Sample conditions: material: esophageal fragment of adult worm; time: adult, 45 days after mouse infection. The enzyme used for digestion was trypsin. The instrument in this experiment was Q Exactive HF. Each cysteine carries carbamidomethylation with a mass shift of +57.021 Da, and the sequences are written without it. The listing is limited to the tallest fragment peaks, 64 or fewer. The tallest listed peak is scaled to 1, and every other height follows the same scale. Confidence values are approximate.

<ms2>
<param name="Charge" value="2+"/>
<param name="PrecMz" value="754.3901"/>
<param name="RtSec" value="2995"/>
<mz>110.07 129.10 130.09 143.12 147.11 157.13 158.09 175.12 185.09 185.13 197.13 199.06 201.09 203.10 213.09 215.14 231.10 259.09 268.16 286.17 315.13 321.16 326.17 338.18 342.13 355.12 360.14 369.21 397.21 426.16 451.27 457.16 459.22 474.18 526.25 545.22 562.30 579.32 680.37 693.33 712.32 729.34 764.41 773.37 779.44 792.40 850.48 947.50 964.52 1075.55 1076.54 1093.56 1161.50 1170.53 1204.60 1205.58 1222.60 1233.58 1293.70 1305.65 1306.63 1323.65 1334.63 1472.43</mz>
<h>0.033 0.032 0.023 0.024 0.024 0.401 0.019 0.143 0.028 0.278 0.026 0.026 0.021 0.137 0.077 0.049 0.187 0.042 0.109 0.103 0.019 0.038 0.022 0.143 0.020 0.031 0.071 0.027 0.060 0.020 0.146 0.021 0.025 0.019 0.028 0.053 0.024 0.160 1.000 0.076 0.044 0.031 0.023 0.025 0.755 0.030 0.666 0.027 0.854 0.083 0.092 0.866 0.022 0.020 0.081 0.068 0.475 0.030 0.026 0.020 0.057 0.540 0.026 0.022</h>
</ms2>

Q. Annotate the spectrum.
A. a2 (157.13) | y1-NH3 (158.09) | y1 (175.12) | b2 (185.13) | int LT-H2O (197.13) | int TE-CO (203.10) | int TE-H2O (213.09) | int LT (215.14) | int TE (231.10) | int EE (259.09) | b3-H2O (268.16) | b3 (286.17) | int ENA (315.13) | y2-NH3 (321.16) | y2 (338.18) | int TEE-H2O (342.13) | int TEE (360.14) | b4-H2O (397.21) | y3 (451.27) | int TEEN (474.18) | b5-H2O (526.25) | y4-NH3 (562.30) | y4 (579.32) | y5 (680.37) | b7-NH3 (712.32) | b7 (729.34) | y6 (779.44) | y7 (850.48) | y8-NH3 (947.50) | y8 (964.52) | y9-H2O (1075.55) | y9-NH3 (1076.54) | y9 (1093.56) | y10-H2O (1204.60) | y10-NH3 (1205.58) | y10 (1222.60) | y11-H2O (1305.65) | y11-NH3 (1306.63) | y11 (1323.65)

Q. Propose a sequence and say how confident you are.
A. ALTEENAVTQLYR
Conf.: 0.99

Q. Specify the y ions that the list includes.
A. y1, y2, y3, y4, y5, y6, y7, y8, y9, y10 and y11.

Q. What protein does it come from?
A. 60S ribosomal protein L18a (c7587_g1_i1, A0A146MGA2), residues 99 to 111 (other genes whose proteins hold it: 1).